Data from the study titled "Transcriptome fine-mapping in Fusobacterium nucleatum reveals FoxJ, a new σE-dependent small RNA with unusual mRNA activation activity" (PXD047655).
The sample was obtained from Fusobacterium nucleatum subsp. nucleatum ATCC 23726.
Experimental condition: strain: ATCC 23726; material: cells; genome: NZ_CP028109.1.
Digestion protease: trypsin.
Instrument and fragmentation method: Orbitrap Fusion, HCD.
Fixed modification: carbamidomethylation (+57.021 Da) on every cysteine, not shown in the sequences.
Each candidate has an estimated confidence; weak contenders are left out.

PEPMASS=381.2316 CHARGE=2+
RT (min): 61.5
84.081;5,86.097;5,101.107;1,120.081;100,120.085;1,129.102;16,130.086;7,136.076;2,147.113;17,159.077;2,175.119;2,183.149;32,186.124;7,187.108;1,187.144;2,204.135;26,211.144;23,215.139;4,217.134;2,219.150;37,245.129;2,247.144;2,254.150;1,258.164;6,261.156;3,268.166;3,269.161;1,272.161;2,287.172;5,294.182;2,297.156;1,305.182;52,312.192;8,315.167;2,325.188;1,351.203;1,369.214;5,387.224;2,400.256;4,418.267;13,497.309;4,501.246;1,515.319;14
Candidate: VFPLTGK - very high
Mods: none
Molecular formula: C37H60N8O9
Matched intensity: 95%
Bonds covered: 5 of 6
Taxon: Fusobacterium nucleatum
Residues the ladder does not order: V1-F2
Annotated peaks: 120.08 is F immonium | 305.18 is y3 | 219.15 is a2 | 183.15 is PL-CO internal | 204.14 is y2 | 211.14 is PL internal | 147.11 is y1 | 129.10 is y1-H2O | 515.32 is y5 | 418.27 is y4 | 312.19 is PLT internal | 186.12 is y2-H2O | 130.09 is y1-NH3 | 258.16 is y5^2 | 86.10 is L/I immonium | 84.08 is K-NH3 immonium | 287.17 is y3-H2O | 369.21 is PLTG internal | 400.26 is y4-H2O | 215.14 is LT internal | 497.31 is y5-H2O | 247.14 is b2 | 294.18 is PLT-H2O internal | 272.16 is LTG internal | 245.13 is FP internal | 159.08 is TG internal | 217.13 is FP-CO internal | 187.14 is LT-CO internal | 254.15 is LTG-H2O internal | 187.11 is y2-NH3 | 101.11 is K immonium